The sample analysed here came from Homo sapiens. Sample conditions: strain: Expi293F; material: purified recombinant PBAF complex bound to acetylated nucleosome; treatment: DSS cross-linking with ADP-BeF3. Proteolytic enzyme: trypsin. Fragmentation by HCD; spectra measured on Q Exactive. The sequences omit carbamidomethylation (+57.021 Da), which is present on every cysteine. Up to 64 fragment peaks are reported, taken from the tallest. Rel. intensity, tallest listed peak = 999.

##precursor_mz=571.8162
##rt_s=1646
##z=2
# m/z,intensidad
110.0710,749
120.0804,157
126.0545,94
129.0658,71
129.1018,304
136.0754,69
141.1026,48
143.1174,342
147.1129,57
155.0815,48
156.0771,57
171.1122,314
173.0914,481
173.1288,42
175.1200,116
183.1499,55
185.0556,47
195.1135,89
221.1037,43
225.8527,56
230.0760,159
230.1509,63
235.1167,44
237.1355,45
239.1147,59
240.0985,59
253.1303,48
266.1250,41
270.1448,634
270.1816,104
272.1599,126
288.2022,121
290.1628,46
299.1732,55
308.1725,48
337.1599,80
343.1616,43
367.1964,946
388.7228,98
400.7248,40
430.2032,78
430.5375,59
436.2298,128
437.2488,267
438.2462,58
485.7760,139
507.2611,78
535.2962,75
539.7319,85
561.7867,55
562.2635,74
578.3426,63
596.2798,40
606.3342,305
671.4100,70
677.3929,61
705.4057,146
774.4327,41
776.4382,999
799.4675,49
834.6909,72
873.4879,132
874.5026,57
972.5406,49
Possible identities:
1) AVVAQHVAPPPG, probability 99%
PTMs: none
Calculated mass: 1141.6244 Da
Intensity explained: 67%
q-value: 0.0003
Protein: AT-rich interactive domain-containing protein 2 (ARID2, Q68CP9)
Position in protein: 503-514
Stretches of unproven order: A1-V2, A4-H6, P11-G12
Ions assigned: 173.0914 is y2, 270.1448 is y3, 367.1964 is y4, 171.1122 is b2, 270.1816 is b3, 606.3342 is b6, 705.4057 is b7, 776.4382 is b8, 388.7228 is b8^2+, 873.4879 is b9, 437.2488 is b9^2+, 485.7760 is b10^2+, 155.0815 is y2-H2O, 143.1174 is a2, 578.3426 is a6, 195.1135 is internal PP, 237.1355 is internal HV, 266.1250 is internal QH, 308.1725 is internal HVA, 337.1599 is internal AQH, 436.2298 is internal VAQH, 110.0710 is imm H